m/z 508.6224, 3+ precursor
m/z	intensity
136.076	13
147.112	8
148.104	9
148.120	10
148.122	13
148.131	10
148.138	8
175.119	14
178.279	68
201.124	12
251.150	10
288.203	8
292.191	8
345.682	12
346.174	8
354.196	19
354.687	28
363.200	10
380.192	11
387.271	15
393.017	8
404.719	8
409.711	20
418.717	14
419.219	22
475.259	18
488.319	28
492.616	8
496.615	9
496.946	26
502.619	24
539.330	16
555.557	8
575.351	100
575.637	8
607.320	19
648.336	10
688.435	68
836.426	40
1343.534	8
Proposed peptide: IHEINTQLSTVIR (confidence 99%)
Modified residues: none
Precursor error: -0.9 ppm
Backbone bonds with an ion: 10 of 12
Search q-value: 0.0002
Source protein: GTPase HflX (hflX, P94478)
Position in protein: 174-186
Neutral mass: 1522.845 Da
Peak annotations: 575.351 [y5], 688.435 [y6], 836.426 [b7], 488.319 [y4], 354.687 [b6 2+], 502.619 [p-H2O 3+], 409.711 [b7-H2O 2+], 607.320 [b5], 475.259 [b8 2+], 387.271 [y3], 418.717 [b7 2+], 175.119 [y1], 201.124 [int. LS], 345.682 [b6-H2O 2+], 380.192 [b3], 251.150 [b2], 288.203 [y2], 346.174 [b6-NH3 2+]

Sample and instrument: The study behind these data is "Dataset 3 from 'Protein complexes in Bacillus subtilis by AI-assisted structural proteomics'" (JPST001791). Biological source: Bacillus subtilis subsp. subtilis str. 168. Experimental condition: strain: 168; material: cells, soluble proteome; treatment: in-cell crosslinking with DSSO; extract: crosslinked peptides enriched by cation exchange and size exclusion chromatography. Proteolytic enzyme: trypsin. Data acquired on Orbitrap Fusion Lumos.